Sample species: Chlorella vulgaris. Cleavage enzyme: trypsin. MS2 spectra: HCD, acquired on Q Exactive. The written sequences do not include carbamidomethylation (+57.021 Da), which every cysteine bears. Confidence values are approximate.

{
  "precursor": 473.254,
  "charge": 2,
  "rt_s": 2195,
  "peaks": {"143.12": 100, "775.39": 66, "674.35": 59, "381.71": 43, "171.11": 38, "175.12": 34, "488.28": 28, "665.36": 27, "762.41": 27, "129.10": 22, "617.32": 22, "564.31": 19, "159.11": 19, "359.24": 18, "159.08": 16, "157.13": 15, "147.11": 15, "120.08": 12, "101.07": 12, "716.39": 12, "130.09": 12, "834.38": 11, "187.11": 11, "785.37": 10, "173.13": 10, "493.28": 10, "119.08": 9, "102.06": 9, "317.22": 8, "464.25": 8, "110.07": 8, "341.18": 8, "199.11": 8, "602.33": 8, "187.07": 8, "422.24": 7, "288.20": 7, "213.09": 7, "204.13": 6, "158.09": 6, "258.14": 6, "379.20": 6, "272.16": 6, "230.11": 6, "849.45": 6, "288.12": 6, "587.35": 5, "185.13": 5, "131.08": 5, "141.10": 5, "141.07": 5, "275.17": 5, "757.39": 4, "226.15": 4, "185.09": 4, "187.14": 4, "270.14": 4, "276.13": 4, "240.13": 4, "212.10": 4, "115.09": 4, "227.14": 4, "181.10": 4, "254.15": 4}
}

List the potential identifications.
GLTGEEAIR
Estimated confidence: almost certain

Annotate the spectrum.
Imm-E at 102.06, TG-CO internal at 131.08, TG-H2O internal at 141.07, a2 at 143.12, AI-CO internal at 157.13, y1-NH3 at 158.09, TG internal at 159.08, b2 at 171.11, y1 at 175.12, AI internal at 185.13, GE internal at 187.07, b3-H2O at 254.15, b3 at 272.16, TGE internal at 288.12, y2 at 288.20, y3 at 359.24, y7-H2O^2 at 379.20, prec-H2O^2 at 464.25, y4 at 488.28, y5 at 617.32, y6 at 674.35, y7-H2O at 757.39, y7 at 775.39